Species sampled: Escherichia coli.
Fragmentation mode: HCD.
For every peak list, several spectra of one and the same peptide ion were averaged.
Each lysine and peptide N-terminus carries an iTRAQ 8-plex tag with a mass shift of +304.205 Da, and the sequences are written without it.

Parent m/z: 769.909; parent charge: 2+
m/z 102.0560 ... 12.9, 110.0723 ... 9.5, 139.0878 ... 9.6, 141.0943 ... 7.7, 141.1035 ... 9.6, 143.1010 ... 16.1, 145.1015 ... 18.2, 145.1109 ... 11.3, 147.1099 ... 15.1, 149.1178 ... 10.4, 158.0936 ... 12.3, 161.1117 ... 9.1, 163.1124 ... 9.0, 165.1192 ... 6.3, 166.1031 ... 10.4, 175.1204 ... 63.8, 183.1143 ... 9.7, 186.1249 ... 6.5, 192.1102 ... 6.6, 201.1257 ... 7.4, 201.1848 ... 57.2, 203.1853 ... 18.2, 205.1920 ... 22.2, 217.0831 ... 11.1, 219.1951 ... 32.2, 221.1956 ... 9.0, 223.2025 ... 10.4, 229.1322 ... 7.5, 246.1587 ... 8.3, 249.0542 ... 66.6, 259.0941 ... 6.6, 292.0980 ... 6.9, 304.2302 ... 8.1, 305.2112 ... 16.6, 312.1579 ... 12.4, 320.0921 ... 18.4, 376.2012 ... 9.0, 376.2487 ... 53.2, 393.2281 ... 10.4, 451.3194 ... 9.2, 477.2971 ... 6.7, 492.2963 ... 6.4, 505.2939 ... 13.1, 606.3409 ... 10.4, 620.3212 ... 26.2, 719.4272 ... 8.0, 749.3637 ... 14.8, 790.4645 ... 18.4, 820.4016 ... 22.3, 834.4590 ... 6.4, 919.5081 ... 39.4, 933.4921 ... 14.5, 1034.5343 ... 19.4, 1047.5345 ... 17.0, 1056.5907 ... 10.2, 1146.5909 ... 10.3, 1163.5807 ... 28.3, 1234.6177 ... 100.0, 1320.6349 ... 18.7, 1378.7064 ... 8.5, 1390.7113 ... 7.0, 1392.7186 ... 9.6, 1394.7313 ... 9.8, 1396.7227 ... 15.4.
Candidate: AEDEAINVFAR, probability 99%
PTMs: only the fixed ones | Elemental formula: C60[13C]7H107N18[15N]O22 | Intensity explained: 40% | Protein's organism: Escherichia coli | Stretches of unproven order: none
Marked peaks:
m/z 102.0560 ... 12.9 "imm. E", 110.0723 ... 9.5 "unassigned", 139.0878 ... 9.6 "unassigned", 141.0943 ... 7.7 "unassigned", 141.1035 ... 9.6 "unassigned", 143.1010 ... 16.1 "unassigned", 145.1015 ... 18.2 "unassigned", 145.1109 ... 11.3 "unassigned", 147.1099 ... 15.1 "unassigned", 149.1178 ... 10.4 "unassigned", 158.0936 ... 12.3 "y1-17", 161.1117 ... 9.1 "unassigned", 163.1124 ... 9.0 "unassigned", 165.1192 ... 6.3 "unassigned", 166.1031 ... 10.4 "unassigned", 175.1204 ... 63.8 "y1", 183.1143 ... 9.7 "unassigned", 186.1249 ... 6.5 "unassigned", 192.1102 ... 6.6 "unassigned", 201.1257 ... 7.4 "unassigned", 201.1848 ... 57.2 "unassigned", 203.1853 ... 18.2 "unassigned", 205.1920 ... 22.2 "unassigned", 217.0831 ... 11.1 "unassigned", 219.1951 ... 32.2 "unassigned", 221.1956 ... 9.0 "unassigned", 223.2025 ... 10.4 "unassigned", 229.1322 ... 7.5 "y2-17", 246.1587 ... 8.3 "y2", 249.0542 ... 66.6 "unassigned", 259.0941 ... 6.6 "unassigned", 292.0980 ... 6.9 "unassigned", 304.2302 ... 8.1 "unassigned", 305.2112 ... 16.6 "intact tag", 312.1579 ... 12.4 "unassigned", 320.0921 ... 18.4 "unassigned", 376.2012 ... 9.0 "y3-17", 376.2487 ... 53.2 "b1", 393.2281 ... 10.4 "y3", 451.3194 ... 9.2 "unassigned", 477.2971 ... 6.7 "a2", 492.2963 ... 6.4 "y4", 505.2939 ... 13.1 "b2", 606.3409 ... 10.4 "y5", 620.3212 ... 26.2 "b3", 719.4272 ... 8.0 "y6", 749.3637 ... 14.8 "b4", 790.4645 ... 18.4 "y7", 820.4016 ... 22.3 "b5", 834.4590 ... 6.4 "unassigned", 919.5081 ... 39.4 "y8", 933.4921 ... 14.5 "b6", 1034.5343 ... 19.4 "y9", 1047.5345 ... 17.0 "b7", 1056.5907 ... 10.2 "unassigned", 1146.5909 ... 10.3 "unassigned", 1163.5807 ... 28.3 "y10", 1234.6177 ... 100.0 "unassigned", 1320.6349 ... 18.7 "unassigned", 1378.7064 ... 8.5 "unassigned", 1390.7113 ... 7.0 "unassigned", 1392.7186 ... 9.6 "unassigned", 1394.7313 ... 9.8 "unassigned", 1396.7227 ... 15.4 "unassigned".